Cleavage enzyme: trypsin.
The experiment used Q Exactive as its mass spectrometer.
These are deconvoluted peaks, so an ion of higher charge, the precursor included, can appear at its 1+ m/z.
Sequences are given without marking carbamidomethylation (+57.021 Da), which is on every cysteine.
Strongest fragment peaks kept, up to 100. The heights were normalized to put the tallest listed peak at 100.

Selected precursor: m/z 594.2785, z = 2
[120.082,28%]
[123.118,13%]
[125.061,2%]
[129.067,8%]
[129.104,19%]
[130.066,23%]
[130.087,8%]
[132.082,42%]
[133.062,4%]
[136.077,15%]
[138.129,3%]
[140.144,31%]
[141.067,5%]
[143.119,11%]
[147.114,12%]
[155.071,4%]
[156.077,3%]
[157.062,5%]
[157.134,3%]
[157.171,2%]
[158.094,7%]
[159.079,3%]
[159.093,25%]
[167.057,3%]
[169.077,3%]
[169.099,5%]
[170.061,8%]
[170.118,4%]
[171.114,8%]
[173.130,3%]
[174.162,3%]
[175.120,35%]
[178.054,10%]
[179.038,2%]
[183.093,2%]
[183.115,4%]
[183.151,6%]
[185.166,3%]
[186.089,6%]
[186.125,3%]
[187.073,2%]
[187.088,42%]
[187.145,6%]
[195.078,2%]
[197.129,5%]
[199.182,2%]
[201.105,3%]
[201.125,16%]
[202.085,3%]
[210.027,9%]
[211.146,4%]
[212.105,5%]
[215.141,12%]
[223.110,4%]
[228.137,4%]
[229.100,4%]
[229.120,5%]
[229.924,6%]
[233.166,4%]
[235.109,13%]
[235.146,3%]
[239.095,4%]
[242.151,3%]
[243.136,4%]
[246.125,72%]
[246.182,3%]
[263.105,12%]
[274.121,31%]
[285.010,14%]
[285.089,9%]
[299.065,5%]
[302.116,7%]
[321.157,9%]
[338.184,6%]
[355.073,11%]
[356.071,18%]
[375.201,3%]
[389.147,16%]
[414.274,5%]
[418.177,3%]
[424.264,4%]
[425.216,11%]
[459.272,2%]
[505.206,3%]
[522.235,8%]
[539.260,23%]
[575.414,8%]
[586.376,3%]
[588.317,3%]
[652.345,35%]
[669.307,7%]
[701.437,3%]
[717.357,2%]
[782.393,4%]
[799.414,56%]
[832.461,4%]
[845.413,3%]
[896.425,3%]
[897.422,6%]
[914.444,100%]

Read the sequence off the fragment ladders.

The precursor, m/z 594.2785 with charge state 2+, has neutral mass 1186.542 Da.

y ladder, read from the C-terminal end, beginning with water plus a proton (19.018):
y1 175.120: +156.102 = R
y2 338.184: +163.064 = Y
y3 425.216: +87.032 = S
y4 539.260: +114.044 = N
y5 652.345: +113.085 = L/I
y6 799.414: +147.069 = F
y7 914.444: +115.030 = D
Spacing between the final y ion and MH+: 273.11 = a gap that may be C(+57.02) + L/I, or S + W (this step gives no order)

Reading the b ions from the N-terminus, with a proton (1.007) as the start:
b2 274.121: +273.114 = a gap that may be C(+57.02) + L/I, or S + W (this step gives no order)
b3 389.147: +115.026 = D

Partial sequence: [273.114]DFLNSYR. Leu and Ile weigh the same, so both are written L.

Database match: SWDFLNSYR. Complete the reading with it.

SW weighs 273.111, for the gap of 273.114.
The whole peptide comes to 1186.541 Da, against 1186.542 measured.

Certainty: almost certain, 99%
Labelled peaks: Imm-F = 120.082, Imm-Y = 136.077, y1-NH3 = 158.094, Imm-W = 159.093, y1 = 175.120, internal-NS = 202.085, internal-LN = 228.137, internal-DF-CO = 235.109, a2 = 246.125, internal-DF = 263.105, b2 = 274.121, internal-WD = 302.116, y2-NH3 = 321.157, y2 = 338.184, b3 = 389.147, y3 = 425.216, y4-NH3 = 522.235, y4 = 539.260, y5 = 652.345, y6-NH3 = 782.393, y6 = 799.414, y7-H2O = 896.425, y7-NH3 = 897.422, y7 = 914.444